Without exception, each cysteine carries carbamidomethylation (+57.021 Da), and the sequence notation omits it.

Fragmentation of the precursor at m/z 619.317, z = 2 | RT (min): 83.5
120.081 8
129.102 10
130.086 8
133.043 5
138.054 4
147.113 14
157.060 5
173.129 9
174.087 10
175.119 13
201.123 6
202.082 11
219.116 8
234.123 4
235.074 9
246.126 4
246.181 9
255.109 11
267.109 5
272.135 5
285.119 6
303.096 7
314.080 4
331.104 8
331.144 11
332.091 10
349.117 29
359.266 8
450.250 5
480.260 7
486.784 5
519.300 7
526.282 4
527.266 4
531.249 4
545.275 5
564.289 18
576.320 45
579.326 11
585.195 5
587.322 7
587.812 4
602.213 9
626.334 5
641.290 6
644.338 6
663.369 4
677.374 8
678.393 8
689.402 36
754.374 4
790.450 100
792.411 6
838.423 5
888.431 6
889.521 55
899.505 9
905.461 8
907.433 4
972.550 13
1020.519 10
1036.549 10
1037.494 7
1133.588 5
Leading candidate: GTASMTLGCLVK
Match confidence: firm
Modifications: only the fixed ones
Calculated monoisotopic mass: 1236.6206 Da
Explained intensity: 36%
Residues whose order the peaks leave open: G1-M5
Peaks accounted for:
- 129.102: y1-H2O
- 130.086: y1-NH3
- 133.043: C(cam) immonium
- 147.113: y1
- 246.181: y2
- 331.144: internal-LGC
- 359.266: y3
- 519.300: y4
- 576.320: y5
- 689.402: y6
- 790.450: y7

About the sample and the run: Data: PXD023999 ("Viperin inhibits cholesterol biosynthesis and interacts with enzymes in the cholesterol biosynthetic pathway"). The sample material stems from Homo sapiens. Conditions of this sample: strain: HEK293T; material: cells; genotype: 3x-FLAG empty vector; treatment: anti-FLAG pull-down; extract: anti-FLAG immunoprecipitation. Digestion of the proteins employed trypsin. The instrument in this experiment was Orbitrap Fusion; ions were fragmented by HCD.